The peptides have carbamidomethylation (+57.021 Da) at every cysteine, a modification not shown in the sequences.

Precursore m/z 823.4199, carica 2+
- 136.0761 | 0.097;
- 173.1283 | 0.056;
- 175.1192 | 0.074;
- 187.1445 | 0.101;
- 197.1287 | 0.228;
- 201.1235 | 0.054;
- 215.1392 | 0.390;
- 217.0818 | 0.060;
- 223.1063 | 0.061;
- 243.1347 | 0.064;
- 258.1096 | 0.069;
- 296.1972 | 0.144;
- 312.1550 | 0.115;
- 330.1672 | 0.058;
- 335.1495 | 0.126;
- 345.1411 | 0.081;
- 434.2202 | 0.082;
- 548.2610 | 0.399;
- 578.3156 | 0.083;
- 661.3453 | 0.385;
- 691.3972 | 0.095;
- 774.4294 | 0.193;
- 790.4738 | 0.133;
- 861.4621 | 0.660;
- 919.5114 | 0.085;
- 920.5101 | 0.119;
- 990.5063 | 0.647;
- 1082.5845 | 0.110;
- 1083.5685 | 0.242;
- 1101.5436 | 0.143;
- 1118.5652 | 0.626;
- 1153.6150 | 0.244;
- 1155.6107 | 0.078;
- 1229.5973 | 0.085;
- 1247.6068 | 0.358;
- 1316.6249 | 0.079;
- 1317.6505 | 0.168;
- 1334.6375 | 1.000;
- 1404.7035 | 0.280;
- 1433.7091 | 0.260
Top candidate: EISYAYEVLSDTKK (prob. 0.99)
Modifications: none
Chemical formula: C74H116N16O26
Mass error: +0.4 ppm
Intensity explained: 18%
Backbone bonds with an ion: 8 of 13
Measured neutral mass: 1644.825 Da
Stretches of unproven order: E1-I2, S10-K14
Assigned peaks:
215.1392,a2
1153.6150,y10
790.4738,y7
312.1550,b3-H2O
1082.5845,y9
136.0761,imm Y
691.3972,y6
919.5114,y8
578.3156,y5
243.1347,b2
330.1672,b3

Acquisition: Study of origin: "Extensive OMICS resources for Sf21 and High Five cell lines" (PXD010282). The study covers Spodoptera frugiperda and Trichoplusia ni. Sample conditions: strain: High Five; material: cells; extract: tryptic peptides, high pH reversed-phase prefractionated; method: MaxQuant Andromeda peak list, HCD FTMS. Proteolysis was carried out with trypsin. Multiply charged fragments may be listed at their singly charged m/z, since the data were charge-deconvoluted.